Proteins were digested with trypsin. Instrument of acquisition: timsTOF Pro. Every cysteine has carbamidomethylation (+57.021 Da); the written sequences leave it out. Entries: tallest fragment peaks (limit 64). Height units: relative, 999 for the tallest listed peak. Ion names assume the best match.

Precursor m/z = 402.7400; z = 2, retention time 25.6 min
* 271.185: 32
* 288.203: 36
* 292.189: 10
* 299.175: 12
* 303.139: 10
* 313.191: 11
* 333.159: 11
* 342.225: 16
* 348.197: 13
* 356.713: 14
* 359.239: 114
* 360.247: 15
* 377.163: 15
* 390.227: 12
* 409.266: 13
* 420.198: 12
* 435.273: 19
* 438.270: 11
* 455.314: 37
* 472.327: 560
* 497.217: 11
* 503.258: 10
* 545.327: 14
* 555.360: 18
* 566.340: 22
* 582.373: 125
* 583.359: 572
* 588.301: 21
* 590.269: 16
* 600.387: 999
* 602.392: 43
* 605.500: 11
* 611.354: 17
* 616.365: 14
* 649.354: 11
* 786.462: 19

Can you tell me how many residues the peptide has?
Residues: 7.

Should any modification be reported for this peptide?
No.

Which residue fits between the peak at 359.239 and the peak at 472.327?
Difference 113.088, in line with leucine or isoleucine (L/I) (residue mass 113.084).

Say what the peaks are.
y2+ (288.203), y5-NH3++ (292.189), int QLA (313.191), b3+ (333.159), y3+ (359.239), y4+ (472.327), y5-NH3+ (583.359), y5+ (600.387)

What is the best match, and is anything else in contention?
* GFQLALR [probable]

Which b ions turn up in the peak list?
b3.

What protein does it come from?
Sec20 C-terminal domain-containing protein (L914_10018, W2NAR8), residues 53 to 59 (other genes whose proteins hold it: 1).